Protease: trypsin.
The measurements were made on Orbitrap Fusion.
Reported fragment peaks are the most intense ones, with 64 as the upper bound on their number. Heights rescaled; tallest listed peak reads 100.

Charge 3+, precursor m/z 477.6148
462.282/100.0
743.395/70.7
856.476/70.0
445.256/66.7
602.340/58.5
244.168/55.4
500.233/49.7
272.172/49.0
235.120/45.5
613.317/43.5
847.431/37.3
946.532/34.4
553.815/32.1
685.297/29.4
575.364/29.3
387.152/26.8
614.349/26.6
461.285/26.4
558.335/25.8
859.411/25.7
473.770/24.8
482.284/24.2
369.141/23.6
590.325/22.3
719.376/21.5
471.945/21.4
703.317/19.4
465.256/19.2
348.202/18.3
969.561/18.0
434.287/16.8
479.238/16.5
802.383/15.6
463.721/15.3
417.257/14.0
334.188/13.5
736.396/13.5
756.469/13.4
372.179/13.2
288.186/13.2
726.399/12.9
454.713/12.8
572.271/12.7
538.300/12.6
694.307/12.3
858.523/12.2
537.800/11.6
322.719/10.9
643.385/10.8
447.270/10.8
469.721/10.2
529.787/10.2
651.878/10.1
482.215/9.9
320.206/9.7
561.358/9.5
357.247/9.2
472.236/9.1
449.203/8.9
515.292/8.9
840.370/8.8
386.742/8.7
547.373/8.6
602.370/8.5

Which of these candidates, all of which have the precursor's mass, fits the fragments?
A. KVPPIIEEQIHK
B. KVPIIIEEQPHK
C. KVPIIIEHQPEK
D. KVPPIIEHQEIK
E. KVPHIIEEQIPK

Answer: E (KVPHIIEEQIPK).

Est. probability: 0.99
Ion assignments: 244.168 -> y2+; 357.247 -> y3+; 614.349 -> y5+; 743.395 -> y6+; 856.476 -> y7+; 969.561 -> y8+; 553.815 -> y9++; 602.340 -> y10++; 651.878 -> y11++; 462.282 -> b4+; 575.364 -> b5+; 288.186 -> b5++; 946.532 -> b8+; 473.770 -> b8++; 537.800 -> b9++; 445.256 -> b4-NH3+; 558.335 -> b5-NH3+; 465.256 -> b8-NH3++; 434.287 -> a4+; 547.373 -> a5+; 471.945 -> prec-NH3+++; 235.120 -> PH internal; 334.188 -> VPH internal; 348.202 -> PHI internal; 369.141 -> EEQ-H2O internal; 372.179 -> IEE internal; 387.152 -> EEQ internal; 447.270 -> VPHI internal; 461.285 -> PHII internal; 500.233 -> IEEQ internal; 590.325 -> PHIIE internal; 719.376 -> PHIIEE internal; 538.300 -> b9++ M+1